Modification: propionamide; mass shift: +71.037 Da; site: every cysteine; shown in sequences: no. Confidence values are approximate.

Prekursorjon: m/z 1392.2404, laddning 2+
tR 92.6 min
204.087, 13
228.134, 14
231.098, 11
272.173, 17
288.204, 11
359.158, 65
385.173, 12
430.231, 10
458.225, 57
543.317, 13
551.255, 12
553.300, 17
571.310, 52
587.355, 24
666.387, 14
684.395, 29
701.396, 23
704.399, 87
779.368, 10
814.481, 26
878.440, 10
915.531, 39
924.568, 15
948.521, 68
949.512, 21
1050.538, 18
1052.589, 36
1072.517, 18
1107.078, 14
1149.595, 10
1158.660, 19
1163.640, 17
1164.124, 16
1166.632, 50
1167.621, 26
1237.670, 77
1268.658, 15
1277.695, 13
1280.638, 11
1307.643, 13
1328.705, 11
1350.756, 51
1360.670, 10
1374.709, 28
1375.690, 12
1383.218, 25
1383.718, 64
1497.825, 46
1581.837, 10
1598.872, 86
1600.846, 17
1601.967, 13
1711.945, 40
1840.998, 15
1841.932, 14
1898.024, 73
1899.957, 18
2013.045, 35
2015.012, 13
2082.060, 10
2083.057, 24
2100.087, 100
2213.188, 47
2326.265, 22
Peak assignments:
288.204 → y2 +LR
587.355 → y5 +GEI
701.396 → y6 +N
814.481 → y7 +L
915.531 → y8 +T
1052.589 → y9 +H
1166.632 → y10 +N
1237.670 → y11 +A
1350.756 → y12 +L
1497.825 → y13 +F
1598.872 → y14 +T
1711.945 → y15 +I
1840.998 → y16 +E
1898.024 → y17 +G
949.512 → y17^2
2013.045 → y18 +D
2100.087 → y19 +S
1050.538 → y19^2
2213.188 → y20 +L
1107.078 → y20^2
2326.265 → y21 +L
1163.640 → y21^2
231.098 → b2 +TE
359.158 → b3 +Q
458.225 → b4 +V
571.310 → b5 +L
684.395 → b6 +L
1072.517 → b10
2083.057 → b19
1149.595 → y10-17
1581.837 → y14-17
2082.060 → y19-18
553.300 → b5-18
666.387 → b6-18
1268.658 → b12-18
430.231 → a4
543.317 → a5
1383.218 → p-18^2
1383.718 → p-17^2
228.134 → int. QV
Leading candidate: TEQVLLSDGEITFLANHTLNGEILR, secure, 99%
Monoisotopic mass: 2782.4501 Da
Precursor mass error: +5.8 ppm
Protein: Guanine nucleotide exchange factor C9orf72 (C9orf72, Q96LT7)
Order not fixed by the main ion series: T1-E2, G21-I23, L24-R25

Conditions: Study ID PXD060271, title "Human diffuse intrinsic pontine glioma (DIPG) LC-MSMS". Derived from Homo sapiens. The peptides result from digestion with trypsin. Setup: Q Exactive HF, HCD.